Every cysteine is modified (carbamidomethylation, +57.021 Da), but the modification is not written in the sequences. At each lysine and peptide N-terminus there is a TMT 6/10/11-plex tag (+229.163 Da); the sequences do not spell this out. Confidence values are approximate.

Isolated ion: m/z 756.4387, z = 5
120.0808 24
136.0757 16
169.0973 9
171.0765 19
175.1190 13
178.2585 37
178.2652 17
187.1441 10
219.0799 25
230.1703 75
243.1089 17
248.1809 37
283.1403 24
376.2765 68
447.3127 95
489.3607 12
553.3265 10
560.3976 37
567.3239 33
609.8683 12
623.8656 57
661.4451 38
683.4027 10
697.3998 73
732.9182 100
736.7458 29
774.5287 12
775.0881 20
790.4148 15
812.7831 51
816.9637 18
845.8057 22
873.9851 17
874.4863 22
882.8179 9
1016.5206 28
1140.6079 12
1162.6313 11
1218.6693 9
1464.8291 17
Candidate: KLGESCLFAPANVTSEKDVQAALTLAK - 0.90
Modified residues: only the fixed ones
Molecular formula: C157[13C]16H289N37[15N]4O49S
Theoretical neutral mass: 3777.1522 Da
Precursor error: +1.3 ppm
Explained intensity: 62%
Backbone bonds with an ion: 11 of 26
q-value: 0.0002
Protein: 3-hydroxyacyl-CoA dehydrogenase type-2 (Hsd17b10, G3H7U0)
Protein's organism: Cricetulus griseus
Neutral mass: 3777.157 Da
Residues whose order the peaks leave open: K1-C6, P10-A11, V13-A22
Peak labels:
376.28 y1
447.31 y2
560.40 y3
661.45 y4
774.53 y5
567.32 b6++
623.87 b7++
697.40 b8++
1464.83 b9
732.92 b9++
816.96 b11++
873.99 b12++
169.10 AP internal
283.14 PAN internal
120.08 imm F
230.17 intact tag
874.49 b12++ M+1

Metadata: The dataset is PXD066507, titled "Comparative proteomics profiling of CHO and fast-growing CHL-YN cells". Source species: Cricetulus griseus. Experimental condition: tmt channels: CHO-K1-IgG cells, CHL-YN-IgG cells, lung tissue (triplicates); fraction: 12. The digest was prepared with trypsin. Instrument: Orbitrap Fusion Lumos; fragmentation: HCD.